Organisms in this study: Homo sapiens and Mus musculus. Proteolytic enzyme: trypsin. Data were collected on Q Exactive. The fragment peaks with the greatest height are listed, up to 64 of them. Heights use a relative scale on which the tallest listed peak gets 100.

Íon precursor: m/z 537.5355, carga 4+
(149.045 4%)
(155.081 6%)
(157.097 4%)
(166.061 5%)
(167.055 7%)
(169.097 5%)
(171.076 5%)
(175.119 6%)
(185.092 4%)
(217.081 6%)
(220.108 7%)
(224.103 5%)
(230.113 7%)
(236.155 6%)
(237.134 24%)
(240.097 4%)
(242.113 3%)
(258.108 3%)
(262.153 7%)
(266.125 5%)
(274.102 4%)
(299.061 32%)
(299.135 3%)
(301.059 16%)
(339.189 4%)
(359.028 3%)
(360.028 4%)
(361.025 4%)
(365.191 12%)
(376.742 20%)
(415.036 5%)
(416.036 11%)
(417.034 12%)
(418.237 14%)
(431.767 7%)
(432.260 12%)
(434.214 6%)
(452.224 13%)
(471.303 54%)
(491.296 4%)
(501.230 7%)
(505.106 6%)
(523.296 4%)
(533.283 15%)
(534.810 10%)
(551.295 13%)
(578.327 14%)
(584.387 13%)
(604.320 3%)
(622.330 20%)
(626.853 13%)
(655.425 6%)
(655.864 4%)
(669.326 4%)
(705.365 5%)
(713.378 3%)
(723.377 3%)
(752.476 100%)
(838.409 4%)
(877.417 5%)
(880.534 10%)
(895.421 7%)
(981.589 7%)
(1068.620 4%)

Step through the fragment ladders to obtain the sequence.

Precursor at m/z 537.5355 and 4+, hence neutral mass 2146.113 Da.

y-ion ladder, read starting at the C-terminus, from H2O plus a proton (19.018):
y1 175.119: +156.101 = R
y ion 471.303: +296.184 = an open gap
y ion 584.387: +113.084 = L/I
y ion 655.425: +71.038 = A
y ion 752.476: +97.051 = P
y ion 880.534: +128.058 = Q
y ion 981.589: +101.055 = T
y ion 1068.620: +87.031 = S
From the last y ion to the intact peptide (MH+): 1078.50 = an open gap

Take a proton (1.007) as the start and read the b series from the N-terminus:
b2 237.134: +236.127 = possibly H + V
b3 365.191: +128.057 = Q
b4 452.224: +87.033 = S
b5 551.295: +99.071 = V
b6 622.330: +71.035 = A
b7 723.377: +101.047 = T
b8 838.409: +115.032 = D
b9 895.421: +57.012 = G

From b 895.421, y 1068.620 and the neutral mass: 184.09 = possibly P + S

Partial sequence: <gap 236.127>QSVATDG<gap 184.09>STQPAL<gap 296.184>R. Leu and Ile weigh the same, so both are written L.

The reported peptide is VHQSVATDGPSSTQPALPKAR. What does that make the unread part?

236.127 Da is VH, whose residues add up to 236.127.
184.09 Da is PS, whose residues add up to 184.085.
296.184 Da is PKA, whose residues add up to 296.185.
Whole peptide: calculated 2146.113 Da, measured 2146.113.

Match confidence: 0.99
Assignments: 155.081 internal GP, 157.097 internal PS-CO, 169.097 internal PA, 175.119 y1, 185.092 internal PS, 217.081 internal TD, 224.103 internal GPS-H2O, 230.113 internal TQ, 236.155 y4^2+, 237.134 b2, 242.113 internal GPS, 266.125 internal HQ, 274.102 internal TDG, 365.191 b3, 376.742 y7^2+, 418.237 y12^3+, 432.260 y8-NH3^2+, 434.214 b4-H2O, 452.224 b4, 471.303 y4, 491.296 y9^2+, 501.230 internal PSSTQ, 523.296 a5, 533.283 precursor-NH3^4+, 534.810 y10^2+, 551.295 b5, 578.327 y11^2+, 584.387 y5, 604.320 b6-H2O, 622.330 b6, 626.853 y12^2+, 655.425 y6, 705.365 b7-H2O, 723.377 b7, 752.476 y7, 838.409 b8, 877.417 b9-H2O, 880.534 y8, 895.421 b9, 981.589 y9, 1068.620 y10